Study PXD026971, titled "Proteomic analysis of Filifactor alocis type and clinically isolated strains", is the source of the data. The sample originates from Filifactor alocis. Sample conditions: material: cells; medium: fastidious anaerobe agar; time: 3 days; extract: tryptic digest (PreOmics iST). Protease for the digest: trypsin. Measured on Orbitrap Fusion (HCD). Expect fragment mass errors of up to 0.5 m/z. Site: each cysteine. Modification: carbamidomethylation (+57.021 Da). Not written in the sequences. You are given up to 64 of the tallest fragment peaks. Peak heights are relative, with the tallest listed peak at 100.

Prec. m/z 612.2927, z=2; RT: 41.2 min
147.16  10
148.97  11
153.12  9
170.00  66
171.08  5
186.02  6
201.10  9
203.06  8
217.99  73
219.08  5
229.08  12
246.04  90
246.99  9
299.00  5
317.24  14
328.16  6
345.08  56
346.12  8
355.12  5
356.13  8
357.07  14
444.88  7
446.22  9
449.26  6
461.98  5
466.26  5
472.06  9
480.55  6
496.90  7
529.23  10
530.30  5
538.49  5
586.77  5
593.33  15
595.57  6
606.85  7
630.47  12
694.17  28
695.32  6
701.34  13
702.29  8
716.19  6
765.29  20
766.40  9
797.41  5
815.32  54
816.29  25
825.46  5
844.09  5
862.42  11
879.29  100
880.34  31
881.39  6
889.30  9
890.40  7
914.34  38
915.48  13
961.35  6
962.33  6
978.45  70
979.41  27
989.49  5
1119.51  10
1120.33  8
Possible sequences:
1. NMVNATM(ox)EGLK (firm)
Elemental formula: C49H86N14O18S2
Theoretical neutral mass: 1222.5686 Da
Share of listed intensity explained: 56%
Cleavages seen: 8 of 10
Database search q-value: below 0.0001
Protein: Small ribosomal subunit protein uS5 (rpsE, D6GQ55)
Order not fixed by the main ion series: N1-M2, G9-L10
Identified fragments:
mz,ion
147.16,y(1)
217.99,a(2)
229.08,b(2)-NH3
246.04,b(2)
317.24,y(3)
328.16,b(3)-NH3
345.08,b(3)
446.22,y(4)
593.33,y(5)
694.17,y(6)
695.32,y(6) 13C
765.29,y(7)
766.40,y(7) 13C
862.42,y(8)-NH3
879.29,y(8)
880.34,y(8) 13C
889.30,b(8)-H2O
961.35,y(9)-NH3
978.45,y(9)
979.41,y(9) 13C